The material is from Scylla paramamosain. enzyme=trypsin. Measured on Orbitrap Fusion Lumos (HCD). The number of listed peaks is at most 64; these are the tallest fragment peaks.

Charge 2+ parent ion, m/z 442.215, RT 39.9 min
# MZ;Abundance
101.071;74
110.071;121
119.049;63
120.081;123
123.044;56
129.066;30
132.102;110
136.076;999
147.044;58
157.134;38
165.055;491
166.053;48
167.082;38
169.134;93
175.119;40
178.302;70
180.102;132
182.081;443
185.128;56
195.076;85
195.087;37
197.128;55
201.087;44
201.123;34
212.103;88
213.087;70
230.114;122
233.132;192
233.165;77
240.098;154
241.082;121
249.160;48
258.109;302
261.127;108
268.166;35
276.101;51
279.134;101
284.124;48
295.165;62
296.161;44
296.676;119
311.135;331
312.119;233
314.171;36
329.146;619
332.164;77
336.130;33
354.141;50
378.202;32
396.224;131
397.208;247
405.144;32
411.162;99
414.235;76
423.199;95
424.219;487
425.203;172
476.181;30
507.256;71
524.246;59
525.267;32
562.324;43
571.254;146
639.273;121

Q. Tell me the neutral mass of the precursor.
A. Mass (neutral) 882.415 Da, computed as (m/z − 1.00728) × 2.

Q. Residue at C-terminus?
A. Tyrosine (Y).

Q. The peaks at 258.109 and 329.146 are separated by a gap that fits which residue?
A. For a gap of 71.037, the match is alanine (A), with residue mass 71.037.

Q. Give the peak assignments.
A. 101.071 -> a1+, 136.076 -> immonium Y, 157.134 -> internal AL-CO, 182.081 -> y1+, 185.128 -> internal AL, 201.087 -> internal EA, 230.114 -> a2+, 233.132 -> internal LM[Oxidation]-CO, 240.098 -> b2-H2O+, 241.082 -> b2-NH3+, 258.109 -> b2+, 261.127 -> internal LM[Oxidation], 295.165 -> y2+, 296.161 -> internal EAL-H2O, 311.135 -> b3-H2O+, 312.119 -> b3-NH3+, 314.171 -> internal EAL, 329.146 -> b3+, 332.164 -> internal ALM[Oxidation], 378.202 -> y3-CH4SO+, 424.219 -> b4-H2O+, 425.203 -> b4-NH3+, 525.267 -> b5-CH4SO+, 562.324 -> y5-CH4SO+, 571.254 -> b5-H2O+

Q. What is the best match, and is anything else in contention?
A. QEALM[Oxidation]LY (fairly high)

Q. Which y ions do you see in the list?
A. y1 and y2.

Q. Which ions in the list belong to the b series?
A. b2 and b3.

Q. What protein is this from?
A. Tyrosinase copper-binding domain-containing protein (O3P69_015331, A0AAW0T4M2), residues 133 to 139 (shared; other genes: 5).